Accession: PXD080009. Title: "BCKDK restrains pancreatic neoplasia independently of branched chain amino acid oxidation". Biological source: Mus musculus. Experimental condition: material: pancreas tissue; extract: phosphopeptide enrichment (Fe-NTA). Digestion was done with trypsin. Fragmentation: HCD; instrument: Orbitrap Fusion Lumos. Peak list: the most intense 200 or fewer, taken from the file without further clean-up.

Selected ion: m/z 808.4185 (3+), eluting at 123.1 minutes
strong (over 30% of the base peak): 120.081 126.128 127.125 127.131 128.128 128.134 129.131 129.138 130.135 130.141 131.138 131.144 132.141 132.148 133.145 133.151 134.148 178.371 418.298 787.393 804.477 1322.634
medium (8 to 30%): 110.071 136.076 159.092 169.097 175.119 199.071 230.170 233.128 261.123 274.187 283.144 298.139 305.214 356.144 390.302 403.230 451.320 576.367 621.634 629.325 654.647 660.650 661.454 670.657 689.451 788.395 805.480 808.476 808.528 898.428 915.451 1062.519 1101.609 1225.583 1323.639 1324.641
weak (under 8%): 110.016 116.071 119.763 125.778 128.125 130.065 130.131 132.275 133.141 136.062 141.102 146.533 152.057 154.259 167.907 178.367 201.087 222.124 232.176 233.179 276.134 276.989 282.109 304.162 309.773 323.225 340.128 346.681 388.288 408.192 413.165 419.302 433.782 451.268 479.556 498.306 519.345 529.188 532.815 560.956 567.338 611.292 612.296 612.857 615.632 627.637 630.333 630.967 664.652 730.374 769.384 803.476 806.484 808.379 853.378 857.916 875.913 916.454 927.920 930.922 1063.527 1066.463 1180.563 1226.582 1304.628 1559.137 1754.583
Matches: {"(tmtpro)-ITGLDPAEPYFQGTPEEVR": 0.99}
Elemental formula: C103[13C]7H168N24[15N]2O35; Monoisotopic mass: 2422.2341 Da; Precursor error: -0.2 ppm; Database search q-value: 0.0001; Precursor neutral mass: 2422.234 Da
Ions assigned: y1 175.119, y2 274.187, y3 403.230, y5 629.325, y6 730.374, y7 787.393, y8 915.451, y9 1062.519, y10 1225.583, y11 1322.634, b1 418.298, b2 519.345, b3 576.367, b4 689.451, b5 804.477, b8 1101.609, y5-NH3 612.296, y7-H2O 769.384, y8-NH3 898.428, y11-H2O 1304.628, a1 390.302, a4 661.454, internal PA-CO 141.102, internal PA 169.097, internal AE 201.087, internal PY-CO 233.128, internal PY 261.123, internal FQ 276.134, internal PAE 298.139, internal PEE 356.144, internal PYF 408.192, internal DPAE 413.165, F immonium 120.081, Y immonium 136.076, tag ion 305.214, reporter 126.128, reporter 127.125, reporter 127.131, reporter 128.125, reporter 128.128, reporter 128.134, reporter 129.131, reporter 129.138, reporter 130.131, reporter 130.135, reporter 130.141, reporter 131.138, reporter 131.144, reporter 132.141, reporter 132.148, reporter 133.141, reporter 133.145, reporter 133.151, reporter 134.148, b1 M+1 419.302, y5 M+1 630.333, y7 M+1 788.395, b5 M+1 805.480, b5 M+2 806.484, y8 M+1 916.454, y9 M+1 1063.527, y10 M+1 1226.582, y11 M+1 1323.639, y11 M+2 1324.641